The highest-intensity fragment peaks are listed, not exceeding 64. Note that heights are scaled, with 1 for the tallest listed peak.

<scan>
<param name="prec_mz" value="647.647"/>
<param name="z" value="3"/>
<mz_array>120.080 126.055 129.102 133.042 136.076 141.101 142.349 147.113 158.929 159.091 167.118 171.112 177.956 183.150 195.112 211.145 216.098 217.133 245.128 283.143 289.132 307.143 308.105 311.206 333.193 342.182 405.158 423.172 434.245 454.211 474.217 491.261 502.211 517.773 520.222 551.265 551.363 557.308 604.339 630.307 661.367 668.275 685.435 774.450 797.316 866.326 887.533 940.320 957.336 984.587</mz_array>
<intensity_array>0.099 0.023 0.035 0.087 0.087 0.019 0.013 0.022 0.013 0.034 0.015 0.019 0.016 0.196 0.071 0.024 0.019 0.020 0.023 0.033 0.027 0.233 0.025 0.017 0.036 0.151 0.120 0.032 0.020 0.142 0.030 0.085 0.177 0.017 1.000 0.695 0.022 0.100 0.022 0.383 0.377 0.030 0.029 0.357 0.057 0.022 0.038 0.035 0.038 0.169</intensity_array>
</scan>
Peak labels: y1 = 147.113 | y2 = 333.193 | y3 = 434.245 | y4 = 491.261 | y5 = 604.339 | y6 = 661.367 | y7 = 774.450 | y8 = 887.533 | y9 = 984.587 | b5 = 668.275 | b6 = 797.316 | b7 = 957.336 | y1-H2O = 129.102 | b7-NH3 = 940.320 | a2 = 283.143 | imm F = 120.080 | imm C(cam) = 133.042 | imm Y = 136.076 | imm W = 159.091
Peptide candidates: {"FYNDQEC[Carbamidomethyl]PILGIGTWK": "very high"}
PTMs: carbamidomethylation on C7; Intensity explained: 31%; Bonds covered: 11 of 15; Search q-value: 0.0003; From protein: Aldose reductase-like isoform X3 (LOC113492328, A0A7E5VBD7); Observed mass: 1939.919 Da; Stretches of unproven order: F1-Q5

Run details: The study covers Spodoptera frugiperda and Trichoplusia ni. Sample conditions: strain: High Five; material: cells; extract: tryptic peptides, high pH reversed-phase prefractionated; method: MaxQuant Andromeda peak list, HCD FTMS. Protease: trypsin. The peak lists were processed by MaxQuant, which moves fragments of known charge to their 1+ m/z.